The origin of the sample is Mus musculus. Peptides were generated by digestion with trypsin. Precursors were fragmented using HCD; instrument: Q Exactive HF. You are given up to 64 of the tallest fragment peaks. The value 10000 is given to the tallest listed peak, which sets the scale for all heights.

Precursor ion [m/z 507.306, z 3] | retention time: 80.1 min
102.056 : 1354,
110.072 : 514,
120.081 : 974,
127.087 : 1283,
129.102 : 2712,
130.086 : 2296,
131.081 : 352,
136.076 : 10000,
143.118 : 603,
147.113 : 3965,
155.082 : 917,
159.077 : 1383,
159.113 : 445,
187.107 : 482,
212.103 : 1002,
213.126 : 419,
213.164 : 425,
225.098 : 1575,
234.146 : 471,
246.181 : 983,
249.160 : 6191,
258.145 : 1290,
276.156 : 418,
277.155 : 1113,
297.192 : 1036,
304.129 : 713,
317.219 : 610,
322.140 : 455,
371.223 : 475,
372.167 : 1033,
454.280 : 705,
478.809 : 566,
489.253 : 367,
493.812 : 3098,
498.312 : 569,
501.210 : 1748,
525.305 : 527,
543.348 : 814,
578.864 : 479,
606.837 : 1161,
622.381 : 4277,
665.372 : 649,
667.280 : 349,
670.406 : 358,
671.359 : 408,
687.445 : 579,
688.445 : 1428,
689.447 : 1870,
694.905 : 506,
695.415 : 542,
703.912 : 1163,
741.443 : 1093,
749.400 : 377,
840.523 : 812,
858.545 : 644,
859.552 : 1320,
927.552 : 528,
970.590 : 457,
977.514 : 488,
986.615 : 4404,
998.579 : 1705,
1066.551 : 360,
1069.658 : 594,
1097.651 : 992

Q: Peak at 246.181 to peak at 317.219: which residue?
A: The gap equals 71.038 and corresponds to alanine (A), which has a residue mass of 71.037.

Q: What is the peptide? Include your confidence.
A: LYSAVPGRLFVAVK - near certain, 99%

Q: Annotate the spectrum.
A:
ion	m/z
imm(F)	120.081
PG-CO internal	127.087
y1-H2O	129.102
y1-NH3	130.086
SA-CO internal	131.081
imm(Y)	136.076
y1	147.113
PG internal	155.082
SA internal	159.077
y3++	159.113
y2	246.181
a2	249.160
SAV internal	258.145
b2	277.155
YSA-H2O internal	304.129
y3	317.219
YSA internal	322.140
y9++	493.812
y10++	543.348
y11++	578.864
y12++	622.381
PGRLFV internal	670.406
y13-H2O++	694.905
y13++	703.912
y9	986.615

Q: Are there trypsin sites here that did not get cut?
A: Total missed: 1 (after R8).

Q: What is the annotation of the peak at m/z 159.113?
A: m/z 159.113 is assigned as y3++, that is, the last 3 residues (AVK), charge 2+.